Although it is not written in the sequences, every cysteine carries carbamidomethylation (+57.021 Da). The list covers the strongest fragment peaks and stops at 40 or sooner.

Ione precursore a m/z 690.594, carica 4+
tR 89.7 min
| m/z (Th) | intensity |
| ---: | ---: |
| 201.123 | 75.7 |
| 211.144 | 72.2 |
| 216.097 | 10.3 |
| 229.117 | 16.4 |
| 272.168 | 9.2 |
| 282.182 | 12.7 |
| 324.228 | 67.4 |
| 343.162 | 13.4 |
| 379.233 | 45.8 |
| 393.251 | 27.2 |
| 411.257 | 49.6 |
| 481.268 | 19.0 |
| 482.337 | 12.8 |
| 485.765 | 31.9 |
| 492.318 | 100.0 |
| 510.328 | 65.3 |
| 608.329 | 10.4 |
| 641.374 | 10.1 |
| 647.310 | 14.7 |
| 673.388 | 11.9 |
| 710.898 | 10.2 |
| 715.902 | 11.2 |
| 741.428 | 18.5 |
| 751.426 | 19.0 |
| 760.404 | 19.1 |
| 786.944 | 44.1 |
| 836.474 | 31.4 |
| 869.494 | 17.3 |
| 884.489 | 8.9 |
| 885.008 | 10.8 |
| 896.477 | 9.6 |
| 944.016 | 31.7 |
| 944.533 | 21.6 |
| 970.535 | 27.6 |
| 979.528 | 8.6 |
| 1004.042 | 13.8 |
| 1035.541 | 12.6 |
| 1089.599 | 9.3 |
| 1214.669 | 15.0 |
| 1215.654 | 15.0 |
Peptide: DINAYNGDEPTNKLPFPIIDDKNR
Confidence: highly likely
PTMs: none; Molecular formula: C121H187N33O41; Theoretical neutral mass: 2758.3562 Da; Backbone bonds with an ion: 7 of 23; Precursor neutral mass: 2758.347 Da
Fragment ions: 201.123: a2 | 229.117: b2 | 324.228: internal PII | 343.162: b3 | 485.765: y8++ | 647.310: y5 | 760.404: y6 | 884.489: y15++ | 970.535: y8 | 1214.669: y10

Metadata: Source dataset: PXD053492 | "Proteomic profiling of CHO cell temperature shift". Taxonomy: Cricetulus griseus. The sample: strain: CHO-K1 (monoclonal antibody producing); material: cells; medium: SFM-II; treatment: 37 °C (no shift). Digested with trypsin. These are HCD spectra acquired on Orbitrap Eclipse.